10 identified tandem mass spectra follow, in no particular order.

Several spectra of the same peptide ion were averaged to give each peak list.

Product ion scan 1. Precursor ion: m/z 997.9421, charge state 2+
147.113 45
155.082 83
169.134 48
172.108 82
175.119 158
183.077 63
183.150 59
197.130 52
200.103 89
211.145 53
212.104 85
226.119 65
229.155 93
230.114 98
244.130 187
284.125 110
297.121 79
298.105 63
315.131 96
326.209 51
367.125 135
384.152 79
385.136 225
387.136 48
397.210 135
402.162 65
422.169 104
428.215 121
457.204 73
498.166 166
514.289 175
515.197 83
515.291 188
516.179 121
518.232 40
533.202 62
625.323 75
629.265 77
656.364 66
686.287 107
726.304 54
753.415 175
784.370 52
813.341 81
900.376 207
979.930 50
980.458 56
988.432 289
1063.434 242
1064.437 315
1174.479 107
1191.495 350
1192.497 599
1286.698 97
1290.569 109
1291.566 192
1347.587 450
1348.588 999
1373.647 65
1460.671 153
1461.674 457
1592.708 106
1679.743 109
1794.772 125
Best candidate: QADSMLGVQYSSCCYAIR
Posterior probability: 0.90
Marked peaks:
a(2) 172.108
y(1) 175.119
b(2)-NH3 183.077
b(2) 200.103
b(3)-H2O 297.121
b(3)-NH3 298.105
b(3) 315.131
b(4)-H2O 384.152
b(4)-NH3 385.136
b(4) 402.162
b(5)-H2O 515.197
b(5)-NH3 516.179
b(5) 533.202
b(6)-NH3 629.265
b(7)-NH3 686.287
b(8)-H2O 784.370

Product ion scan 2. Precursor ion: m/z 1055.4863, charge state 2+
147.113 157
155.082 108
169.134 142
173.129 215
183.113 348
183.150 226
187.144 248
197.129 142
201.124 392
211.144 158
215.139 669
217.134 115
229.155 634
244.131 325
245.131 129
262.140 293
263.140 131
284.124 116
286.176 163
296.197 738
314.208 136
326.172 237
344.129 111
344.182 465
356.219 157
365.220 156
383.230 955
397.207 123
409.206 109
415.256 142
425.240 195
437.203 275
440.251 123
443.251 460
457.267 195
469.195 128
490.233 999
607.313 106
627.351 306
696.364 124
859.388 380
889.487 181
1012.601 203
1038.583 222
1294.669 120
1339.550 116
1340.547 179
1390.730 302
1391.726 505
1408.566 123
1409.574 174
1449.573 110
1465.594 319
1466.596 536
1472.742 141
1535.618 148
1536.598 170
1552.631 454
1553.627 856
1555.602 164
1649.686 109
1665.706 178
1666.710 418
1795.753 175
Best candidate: VTLELSGCPIDANGFCPMDK
Posterior probability: 0.90
Marked peaks:
y(1) 147.113
a(2) 173.129
b(2)-H2O 183.113
b(2) 201.124
y(2)-H2O 244.131
y(2)-H2O iso1 245.131
y(2) 262.140
b(3)-H2O 296.197
b(3) 314.208
int PID 326.172
int PMD 344.129
int TLE 344.182
int LEL 356.219
int PIDA 397.207
a(4) 415.256
b(4)-H2O 425.240
b(4) 443.251
int TLEL 457.267
y(4) 490.233

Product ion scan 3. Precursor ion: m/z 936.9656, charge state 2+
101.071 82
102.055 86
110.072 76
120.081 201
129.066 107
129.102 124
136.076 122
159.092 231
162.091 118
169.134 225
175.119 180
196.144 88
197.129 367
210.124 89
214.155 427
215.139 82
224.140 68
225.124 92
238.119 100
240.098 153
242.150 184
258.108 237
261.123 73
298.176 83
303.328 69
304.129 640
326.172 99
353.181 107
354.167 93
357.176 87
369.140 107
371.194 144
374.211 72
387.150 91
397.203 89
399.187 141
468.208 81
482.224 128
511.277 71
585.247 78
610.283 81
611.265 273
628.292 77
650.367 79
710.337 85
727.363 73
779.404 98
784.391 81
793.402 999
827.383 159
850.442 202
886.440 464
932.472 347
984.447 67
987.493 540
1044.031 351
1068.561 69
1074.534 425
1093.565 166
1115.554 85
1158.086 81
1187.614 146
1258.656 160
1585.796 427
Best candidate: TWPTEAISHAENVVYR
Posterior probability: 0.99
Marked peaks:
immonium E 102.055
immonium H 110.072
immonium Y 136.076
immonium W 159.092
y(1) 175.119
int PTEA 399.187
y(5) 650.367
b(13)-NH3++ 710.337
y(6) 779.404
y(14)-H2O++ 784.391
y(14)++ 793.402
y(7) 850.442
y(8) 987.493
y(9) 1074.534
y(10) 1187.614
y(11) 1258.656
y(14) 1585.796

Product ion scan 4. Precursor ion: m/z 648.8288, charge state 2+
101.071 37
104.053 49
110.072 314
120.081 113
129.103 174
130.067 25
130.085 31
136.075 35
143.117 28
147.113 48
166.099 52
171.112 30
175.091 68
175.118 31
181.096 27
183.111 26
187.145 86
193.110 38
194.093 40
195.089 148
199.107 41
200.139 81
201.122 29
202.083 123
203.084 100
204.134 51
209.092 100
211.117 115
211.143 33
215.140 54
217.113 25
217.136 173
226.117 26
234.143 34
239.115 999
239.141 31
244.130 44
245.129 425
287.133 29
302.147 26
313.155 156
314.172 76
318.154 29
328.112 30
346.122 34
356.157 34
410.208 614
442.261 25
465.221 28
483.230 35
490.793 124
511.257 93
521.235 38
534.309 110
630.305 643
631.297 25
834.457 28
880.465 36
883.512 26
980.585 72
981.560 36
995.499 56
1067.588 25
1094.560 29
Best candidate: MAVDFEEIKSK
Posterior probability: 0.90
Marked peaks:
immonium M 104.053
immonium F 120.081
y(1)-H2O 129.103
y(1)-NH3 130.085
y(1) 147.113
a(2) 175.091
b(2) 203.084
y(2)-NH3 217.113
y(2) 234.143
b(3) 302.147
y(7) 880.465
y(8) 995.499
y(9) 1094.560

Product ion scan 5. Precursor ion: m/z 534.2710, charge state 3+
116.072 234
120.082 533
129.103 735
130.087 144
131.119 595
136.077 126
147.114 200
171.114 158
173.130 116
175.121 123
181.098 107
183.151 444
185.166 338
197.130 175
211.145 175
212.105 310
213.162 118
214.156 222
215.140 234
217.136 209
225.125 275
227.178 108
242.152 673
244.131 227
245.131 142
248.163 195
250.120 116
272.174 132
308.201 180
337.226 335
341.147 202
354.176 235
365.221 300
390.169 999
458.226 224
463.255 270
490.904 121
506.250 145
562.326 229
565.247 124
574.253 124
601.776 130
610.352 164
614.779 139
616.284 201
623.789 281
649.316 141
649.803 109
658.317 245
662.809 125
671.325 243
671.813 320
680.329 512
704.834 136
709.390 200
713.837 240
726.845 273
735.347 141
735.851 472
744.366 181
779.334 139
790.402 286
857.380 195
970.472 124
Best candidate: IQLVGDDLFVTNTK plus a potassium ion in place of a proton (+37.956 Da), site not determined
Posterior probability: 0.99
Marked peaks:
y(2)-NH3++ 116.072
immonium F 120.082
y(1)-H2O 129.103
y(1)-NH3 130.087
y(1) 147.114
a(2) 214.156
b(2)-NH3 225.125
b(2) 242.152
y(2) 248.163
b(3)-H2O 337.226
y(4) 463.255
y(5) 562.326
y(10)-H2O++ 565.247
y(10)++ 574.253
y(11)-H2O++ 614.779
y(11)++ 623.789
y(12)-H2O++ 671.325
y(12)-NH3++ 671.813
y(12)++ 680.329
y(6) 709.390
y(13)-H2O++ 735.347
y(13)-NH3++ 735.851
y(13)++ 744.366
b(7) 779.334

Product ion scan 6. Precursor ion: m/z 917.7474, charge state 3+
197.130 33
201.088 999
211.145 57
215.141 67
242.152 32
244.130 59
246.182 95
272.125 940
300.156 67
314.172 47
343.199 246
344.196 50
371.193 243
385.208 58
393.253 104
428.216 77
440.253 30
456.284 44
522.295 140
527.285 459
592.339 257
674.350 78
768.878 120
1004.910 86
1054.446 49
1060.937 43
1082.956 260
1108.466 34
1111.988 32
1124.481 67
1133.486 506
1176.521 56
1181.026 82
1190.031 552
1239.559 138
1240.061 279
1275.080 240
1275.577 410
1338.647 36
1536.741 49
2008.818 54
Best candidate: AEAVITGVCETDFSGYPDCRDEFVK
Posterior probability: 0.90
Marked peaks:
y(3)++ 197.130
b(2) 201.088
a(3) 244.130
y(2) 246.182
b(3) 272.125
int EAV 300.156
a(4) 343.199
b(4) 371.193
y(3) 393.253
y(4) 522.295

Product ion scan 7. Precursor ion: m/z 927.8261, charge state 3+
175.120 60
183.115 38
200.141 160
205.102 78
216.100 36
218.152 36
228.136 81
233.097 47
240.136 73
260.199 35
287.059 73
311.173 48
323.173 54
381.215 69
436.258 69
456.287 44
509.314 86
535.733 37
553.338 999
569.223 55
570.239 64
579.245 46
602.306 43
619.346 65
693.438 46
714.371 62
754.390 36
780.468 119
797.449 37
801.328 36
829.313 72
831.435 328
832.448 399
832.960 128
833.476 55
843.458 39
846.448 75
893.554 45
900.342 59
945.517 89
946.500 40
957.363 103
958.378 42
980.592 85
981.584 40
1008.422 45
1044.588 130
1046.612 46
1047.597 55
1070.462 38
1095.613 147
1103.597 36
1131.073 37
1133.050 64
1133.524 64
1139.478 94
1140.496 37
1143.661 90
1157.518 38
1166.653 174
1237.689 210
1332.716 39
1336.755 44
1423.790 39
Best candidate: DVIRTMAC(cam)GIAGLSVAADSLSAIKYAK
Posterior probability: 0.99
Marked peaks:
y(2)-H2O 200.141
y(2) 218.152
y(3) 381.215
y(4) 509.314
y(12)++ 619.346
y(6) 693.438
b(14)-H2O++ 714.371
y(7) 780.468
y(16)++ 797.449
y(17)++ 832.960
y(17)++ iso1 833.476
y(8) 893.554
y(9) 980.592
y(9) iso1 981.584
y(10) 1095.613
y(11) 1166.653
y(12) 1237.689
y(13) 1336.755
y(14) 1423.790

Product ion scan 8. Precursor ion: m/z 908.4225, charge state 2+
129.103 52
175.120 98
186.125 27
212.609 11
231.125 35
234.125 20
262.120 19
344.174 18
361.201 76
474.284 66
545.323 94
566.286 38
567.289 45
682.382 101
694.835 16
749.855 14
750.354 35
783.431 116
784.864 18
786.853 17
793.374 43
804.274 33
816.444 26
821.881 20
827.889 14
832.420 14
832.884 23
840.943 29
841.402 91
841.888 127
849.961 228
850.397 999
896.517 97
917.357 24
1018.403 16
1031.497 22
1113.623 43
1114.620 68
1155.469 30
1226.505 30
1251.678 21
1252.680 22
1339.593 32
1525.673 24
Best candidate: GGC(cam)QGGDKC(cam)LTHALWR
Posterior probability: 0.90
Marked peaks:
y(1) 175.120
y(2)-NH3 344.174
y(2) 361.201
y(3) 474.284
y(4) 545.323
y(5) 682.382
y(6) 783.431
y(7) 896.517

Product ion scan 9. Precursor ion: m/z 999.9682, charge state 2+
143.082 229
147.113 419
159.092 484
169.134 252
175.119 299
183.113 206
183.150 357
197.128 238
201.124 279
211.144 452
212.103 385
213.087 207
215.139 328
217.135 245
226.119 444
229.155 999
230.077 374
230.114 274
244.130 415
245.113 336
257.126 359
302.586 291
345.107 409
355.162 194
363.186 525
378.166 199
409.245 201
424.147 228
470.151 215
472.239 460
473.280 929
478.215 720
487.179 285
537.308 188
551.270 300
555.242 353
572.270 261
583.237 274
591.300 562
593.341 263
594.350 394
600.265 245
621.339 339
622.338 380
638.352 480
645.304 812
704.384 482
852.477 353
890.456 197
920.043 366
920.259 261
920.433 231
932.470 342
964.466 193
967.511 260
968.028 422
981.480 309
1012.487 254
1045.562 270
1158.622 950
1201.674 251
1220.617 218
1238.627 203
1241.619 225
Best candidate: AANDDLLNSF(triox)WLLDSEK
Posterior probability: 0.99
Marked peaks:
b(2) 143.082
y(1) 147.113
immonium W 159.092
b(3) 257.126
int NDD 345.107
y(3) 363.186
b(5)-NH3 470.151
y(4) 478.215
b(5) 487.179
a(6) 572.270
b(6)-NH3 583.237
y(5) 591.300
b(6) 600.265
y(6) 704.384
y(7) 890.456
y(15)-NH3++ 920.433
y(16)++ 964.466

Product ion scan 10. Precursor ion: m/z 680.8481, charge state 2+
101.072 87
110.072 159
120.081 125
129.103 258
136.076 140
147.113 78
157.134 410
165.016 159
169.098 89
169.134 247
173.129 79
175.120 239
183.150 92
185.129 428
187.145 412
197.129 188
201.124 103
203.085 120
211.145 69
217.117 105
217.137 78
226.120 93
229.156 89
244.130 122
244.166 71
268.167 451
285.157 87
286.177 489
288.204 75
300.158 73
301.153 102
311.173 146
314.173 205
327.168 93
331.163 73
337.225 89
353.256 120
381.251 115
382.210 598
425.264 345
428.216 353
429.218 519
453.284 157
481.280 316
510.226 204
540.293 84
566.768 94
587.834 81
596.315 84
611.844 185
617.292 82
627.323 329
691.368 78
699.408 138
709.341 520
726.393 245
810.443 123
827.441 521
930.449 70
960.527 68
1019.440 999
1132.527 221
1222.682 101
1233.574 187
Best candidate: ALTIC(diox)TVSDHIR
Posterior probability: 0.99
Marked peaks:
immonium H 110.072
a(2) 157.134
y(1) 175.120
b(2) 185.129
b(3)-H2O 268.167
b(3) 286.177
y(2) 288.204
b(4)-H2O 381.251
y(3) 425.264
y(4) 540.293
y(5) 627.323
y(6) 726.393
y(7) 827.441

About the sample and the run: Sample species: Escherichia coli. Fragmentation was done with HCD.